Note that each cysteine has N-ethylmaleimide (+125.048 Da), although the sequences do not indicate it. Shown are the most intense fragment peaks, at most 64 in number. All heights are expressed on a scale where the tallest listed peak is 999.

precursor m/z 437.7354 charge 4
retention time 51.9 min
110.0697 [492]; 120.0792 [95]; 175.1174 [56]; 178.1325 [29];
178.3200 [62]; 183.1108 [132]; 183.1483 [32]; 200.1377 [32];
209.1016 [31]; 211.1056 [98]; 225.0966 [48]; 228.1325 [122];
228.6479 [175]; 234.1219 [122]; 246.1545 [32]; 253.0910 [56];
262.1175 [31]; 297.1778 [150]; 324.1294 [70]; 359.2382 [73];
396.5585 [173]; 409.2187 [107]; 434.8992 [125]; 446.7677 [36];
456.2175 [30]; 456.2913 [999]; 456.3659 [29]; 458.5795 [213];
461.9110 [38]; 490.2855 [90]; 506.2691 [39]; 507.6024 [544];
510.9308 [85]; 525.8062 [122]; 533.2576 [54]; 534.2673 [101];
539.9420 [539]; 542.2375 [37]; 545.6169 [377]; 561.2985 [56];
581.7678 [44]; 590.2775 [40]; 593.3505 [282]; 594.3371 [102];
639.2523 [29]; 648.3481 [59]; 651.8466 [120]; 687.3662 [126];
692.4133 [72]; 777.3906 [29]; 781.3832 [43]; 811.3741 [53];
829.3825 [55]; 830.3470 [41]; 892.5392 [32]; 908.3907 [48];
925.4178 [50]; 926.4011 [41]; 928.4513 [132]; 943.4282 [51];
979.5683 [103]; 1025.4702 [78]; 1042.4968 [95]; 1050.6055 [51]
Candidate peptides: {"LNFADHASSIVHPIAR": 0.99}
Modifications: none; Calculated monoisotopic mass: 1746.9166 Da; Measured neutral mass: 1746.912 Da; Stretches of unproven order: none
Fragment ions: 110.0697 [imm(H)] | 120.0792 [imm(F)] | 175.1174 [y1] | 200.1377 [a2] | 209.1016 [HA internal] | 211.1056 [b2-NH3] | 225.0966 [DH-CO internal] | 228.1325 [b2] | 228.6479 [y4^2] | 234.1219 [NF-CO internal] | 246.1545 [y2] | 253.0910 [DH internal] | 262.1175 [NF internal] | 297.1778 [y5^2] | 324.1294 [ADH internal] | 359.2382 [y3] | 396.5585 [y11^3] | 434.8992 [y12^3] | 446.7677 [y8^2] | 456.2913 [y4] | 458.5795 [y13^3] | 490.2855 [y9^2] | 507.6024 [y14^3] | 525.8062 [y10^2] | 545.6169 [y15^3] | 593.3505 [y5] | 594.3371 [y11^2] | 651.8466 [y12^2] | 687.3662 [y13^2] | 692.4133 [y6] | 892.5392 [y8] | 925.4178 [b9-H2O] | 926.4011 [b9-NH3] | 943.4282 [b9] | 979.5683 [y9] | 1050.6055 [y10]

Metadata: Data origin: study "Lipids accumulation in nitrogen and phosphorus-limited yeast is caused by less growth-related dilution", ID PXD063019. The study's record names Yarrowia lipolytica and Rhodotorula toruloides. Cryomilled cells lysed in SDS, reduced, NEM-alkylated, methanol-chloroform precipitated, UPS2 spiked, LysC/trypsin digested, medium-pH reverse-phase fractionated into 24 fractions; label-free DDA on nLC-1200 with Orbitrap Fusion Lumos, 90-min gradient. Recorded for this sample: strain: IFO0880; material: cells; method: label-free data-dependent acquisition, Orbitrap Fusion Lumos. Cleaved with trypsin. Fragmentation used: HCD.